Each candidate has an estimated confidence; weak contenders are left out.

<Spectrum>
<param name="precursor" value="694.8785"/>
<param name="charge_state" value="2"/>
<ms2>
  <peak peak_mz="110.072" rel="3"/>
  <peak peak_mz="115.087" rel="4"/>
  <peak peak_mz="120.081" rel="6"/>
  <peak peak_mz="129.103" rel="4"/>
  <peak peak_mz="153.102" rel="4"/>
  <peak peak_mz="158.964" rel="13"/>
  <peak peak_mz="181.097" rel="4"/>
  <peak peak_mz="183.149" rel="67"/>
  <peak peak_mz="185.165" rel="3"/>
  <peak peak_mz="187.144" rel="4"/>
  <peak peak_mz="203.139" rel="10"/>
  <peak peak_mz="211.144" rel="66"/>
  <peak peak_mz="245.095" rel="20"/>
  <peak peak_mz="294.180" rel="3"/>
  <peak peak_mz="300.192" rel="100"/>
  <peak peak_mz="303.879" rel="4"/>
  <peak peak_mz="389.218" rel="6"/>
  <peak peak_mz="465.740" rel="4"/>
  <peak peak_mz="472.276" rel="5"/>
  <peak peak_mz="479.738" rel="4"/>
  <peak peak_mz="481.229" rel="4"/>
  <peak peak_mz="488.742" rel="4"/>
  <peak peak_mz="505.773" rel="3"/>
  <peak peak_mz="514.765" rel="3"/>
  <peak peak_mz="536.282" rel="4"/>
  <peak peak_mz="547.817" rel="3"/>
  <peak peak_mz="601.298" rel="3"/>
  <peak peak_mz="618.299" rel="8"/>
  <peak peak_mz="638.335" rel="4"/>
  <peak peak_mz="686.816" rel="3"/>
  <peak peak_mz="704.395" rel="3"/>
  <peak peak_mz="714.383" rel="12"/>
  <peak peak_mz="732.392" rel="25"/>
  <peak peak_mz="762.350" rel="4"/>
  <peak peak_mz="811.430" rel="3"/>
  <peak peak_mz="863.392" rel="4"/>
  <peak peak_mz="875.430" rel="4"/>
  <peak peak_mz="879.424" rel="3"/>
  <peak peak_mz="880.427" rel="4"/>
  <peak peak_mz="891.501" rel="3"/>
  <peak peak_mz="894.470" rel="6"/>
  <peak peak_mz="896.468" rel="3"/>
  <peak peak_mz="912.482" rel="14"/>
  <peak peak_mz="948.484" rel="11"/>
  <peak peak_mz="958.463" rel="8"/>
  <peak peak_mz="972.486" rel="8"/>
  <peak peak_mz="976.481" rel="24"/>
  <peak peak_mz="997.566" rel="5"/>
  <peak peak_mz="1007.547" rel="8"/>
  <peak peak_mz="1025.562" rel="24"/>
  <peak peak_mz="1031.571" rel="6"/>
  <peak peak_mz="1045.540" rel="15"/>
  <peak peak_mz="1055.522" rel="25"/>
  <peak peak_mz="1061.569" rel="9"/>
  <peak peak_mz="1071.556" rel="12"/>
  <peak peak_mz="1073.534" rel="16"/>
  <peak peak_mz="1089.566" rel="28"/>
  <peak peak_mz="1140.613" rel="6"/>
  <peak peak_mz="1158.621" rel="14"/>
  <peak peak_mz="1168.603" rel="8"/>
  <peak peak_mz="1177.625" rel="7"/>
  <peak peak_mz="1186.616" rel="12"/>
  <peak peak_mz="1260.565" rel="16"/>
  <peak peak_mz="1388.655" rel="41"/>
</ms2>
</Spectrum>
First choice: IPM(+15.99)PYKETIPIA (prob. 0.99)
Elemental formula: C65H105N13O18S
Precursor error: +0.2 ppm
Intensity explained: 66%
Protein: Heat-shock protein Hsp21 (hsp21, A0A060HNM8)
Location: 117-128
Taxon: Nitrososphaera viennensis
Order not fixed by the main ion series: P4-Y5, K6-E7, I11-A12
Annotation: 183.149 [a2], 203.139 [y2], 211.144 [b2], 245.095 [int PM(+15.99)], 294.180 [b3-CH4SO], 300.192 [y3], 389.218 [int PYK], 472.276 [int KETI], 479.738 [b8-H2O^2], 488.742 [b8^2], 536.282 [b9-H2O^2], 618.299 [b5], 638.335 [y11^2], 732.392 [int PYKETI], 762.350 [int PM(+15.99)PYKE], 811.430 [b7-CH4SO], 875.430 [b7], 912.482 [b8-CH4SO], 948.484 [a8], 958.463 [b8-H2O], 976.481 [b8], 1025.562 [b9-CH4SO], 1031.571 [y9], 1061.569 [a9], 1071.556 [b9-H2O], 1089.566 [b9], 1158.621 [a10], 1168.603 [b10-H2O], 1186.616 [b10]

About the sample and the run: Material from Nitrososphaera viennensis EN76 was analysed. The sample: strain: EN76; material: membrane fraction; medium: freshwater medium with ammonium chloride and pyruvate; setting: continuous bioreactor culture; extract: n-dodecyl-beta-D-maltoside solubilised membrane proteins, gel bands. Digestion: trypsin. Analysis was carried out on Q Exactive HF. The peak lists were processed by MaxQuant, which moves fragments of known charge to their 1+ m/z.